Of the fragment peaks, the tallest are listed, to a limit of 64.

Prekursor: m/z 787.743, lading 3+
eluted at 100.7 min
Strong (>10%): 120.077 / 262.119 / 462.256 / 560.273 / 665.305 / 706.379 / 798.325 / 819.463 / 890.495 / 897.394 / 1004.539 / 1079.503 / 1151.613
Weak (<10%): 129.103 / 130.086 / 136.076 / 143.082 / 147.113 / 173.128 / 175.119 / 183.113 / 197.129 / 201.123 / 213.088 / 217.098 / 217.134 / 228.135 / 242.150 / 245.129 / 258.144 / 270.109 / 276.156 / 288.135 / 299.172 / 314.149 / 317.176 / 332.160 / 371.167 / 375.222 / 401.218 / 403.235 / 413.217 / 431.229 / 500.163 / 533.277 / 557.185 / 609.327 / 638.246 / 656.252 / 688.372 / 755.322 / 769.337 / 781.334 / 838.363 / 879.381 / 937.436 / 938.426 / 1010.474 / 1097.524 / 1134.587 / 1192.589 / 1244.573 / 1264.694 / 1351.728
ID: AAVGPDS(+27.99)GDVISIFNALPFSVEK, high
Modified residues: formylation on S7
Formula: C107H165N25O35
Calculated mass: 2360.1900 Da
Backbone bonds with an ion: 17 of 22
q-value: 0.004
Species: Candidatus Methylomirabilis
Residues whose order the peaks leave open: P5-D9
Annotated peaks: 129.10: y1-H2O; 130.09: y1-NH3; 143.08: b2; 147.11: y1; 173.13: int. IS-CO; 183.11: int. IS-H2O; 201.12: int. IS; 213.09: int. PD; 217.13: int. PF-CO; 228.14: int. AVG; 242.15: b3; 245.13: int. PF; 258.14: y2-H2O; 262.12: int. FN; 270.11: int. GPD; 276.16: y2; 299.17: b4; 314.15: int. PFS-H2O; 332.16: int. PFS; 375.22: y3; 431.23: int. PFSV; 462.26: y4; 500.16: int. PDS(+27.99)GD; 560.27: int. PFSVE; 609.33: y5; 688.37: y6-H2O; 706.38: y6; 798.33: b9; 819.46: y7; 879.38: b10-H2O; 890.50: y8; 897.39: b10; 1004.54: y9; 1010.47: b11; 1079.50: b12-H2O; 1134.59: y10-NH3; 1151.61: y10; 1192.59: b13-H2O; 1264.69: y11; 1351.73: y12

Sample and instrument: The sample derives from Candidatus Methylomirabilis lanthanidiphila. Conditions of this sample: material: enriched S-layer patches from bioreactor enrichment culture; medium: nitrite mineral medium with methane; extract: S-layer enrichment (SDS boiling, ultracentrifugation). Protein digestion was performed with trypsin. For these measurements the instrument was Q Exactive.